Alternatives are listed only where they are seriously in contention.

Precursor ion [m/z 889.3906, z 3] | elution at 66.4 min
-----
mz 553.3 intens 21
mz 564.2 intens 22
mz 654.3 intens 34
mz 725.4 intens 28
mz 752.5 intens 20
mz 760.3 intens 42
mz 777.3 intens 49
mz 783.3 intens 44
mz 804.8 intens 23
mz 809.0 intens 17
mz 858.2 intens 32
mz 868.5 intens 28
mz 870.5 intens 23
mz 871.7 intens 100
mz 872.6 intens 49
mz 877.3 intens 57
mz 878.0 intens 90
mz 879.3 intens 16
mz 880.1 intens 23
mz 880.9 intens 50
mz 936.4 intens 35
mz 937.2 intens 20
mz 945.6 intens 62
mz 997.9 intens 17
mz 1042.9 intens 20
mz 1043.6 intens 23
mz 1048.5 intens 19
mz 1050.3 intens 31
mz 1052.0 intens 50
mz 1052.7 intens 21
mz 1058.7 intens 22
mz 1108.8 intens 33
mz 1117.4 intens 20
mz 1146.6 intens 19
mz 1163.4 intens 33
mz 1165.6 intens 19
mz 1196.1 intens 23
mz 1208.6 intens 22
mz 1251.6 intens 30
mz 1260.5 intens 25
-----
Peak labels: 553.3 y4, 564.2 b5, 654.3 y5, 725.4 y6, 752.5 y13 2+, 760.3 b7-NH3, 777.3 b7, 804.8 b15 2+, 809.0 y14 2+, 945.6 y17 2+, 997.9 b19-H2O 2+, 1042.9 y19-H2O 2+, 1048.5 b20-H2O 2+, 1050.3 b10, 1052.0 y19 2+, 1058.7 y9, 1117.4 y20 2+, 1163.4 b11, 1196.1 b22 2+, 1251.6 b23-H2O 2+, 1260.5 b23 2+
Match: GDM(ox)LMNVDGTLTENTGEFATNYEK (favoured); GDMLM(ox)NVDGTLTENTGEFATNYEK (outside chance)
Protein: Na(+)-translocating NADH-quinone reductase subunit C (nqrC, A0A6I0QNP5)

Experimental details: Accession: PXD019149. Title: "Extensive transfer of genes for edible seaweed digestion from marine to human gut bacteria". Taxonomy: Bacteroides thetaiotaomicron. Experimental condition: strain: 3731. Enzyme: trypsin. Mass spectrometer LTQ Orbitrap Classic, fragmentation CID. Fragment tolerance: 0.5 m/z.